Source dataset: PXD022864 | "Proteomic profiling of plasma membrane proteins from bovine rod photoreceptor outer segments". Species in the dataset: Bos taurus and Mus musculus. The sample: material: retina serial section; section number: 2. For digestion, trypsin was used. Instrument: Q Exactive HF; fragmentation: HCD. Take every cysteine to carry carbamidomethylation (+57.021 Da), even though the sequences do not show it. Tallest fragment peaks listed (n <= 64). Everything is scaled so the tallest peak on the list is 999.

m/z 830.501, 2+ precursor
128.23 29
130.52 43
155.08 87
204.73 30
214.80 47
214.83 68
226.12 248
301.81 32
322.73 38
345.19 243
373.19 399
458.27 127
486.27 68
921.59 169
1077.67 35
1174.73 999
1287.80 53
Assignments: 1174.73 y(11); 373.19 b(4); 226.12 b(3); 345.19 a(4); 921.59 y(8); 458.27 a(5); 155.08 b(2); 486.27 b(5); 1287.80 y(12); 1077.67 y(10)
Likeliest peptide: PGAFIPGVPVQPVLLR, probability 0.90
Modified residues: none; Molecular formula: C80H130N20O18; Calculated monoisotopic mass: 1658.9872 Da; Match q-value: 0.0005; Neutral mass: 1658.987 Da; Residues whose order the peaks leave open: P1-G2, G7-V8, P9-R16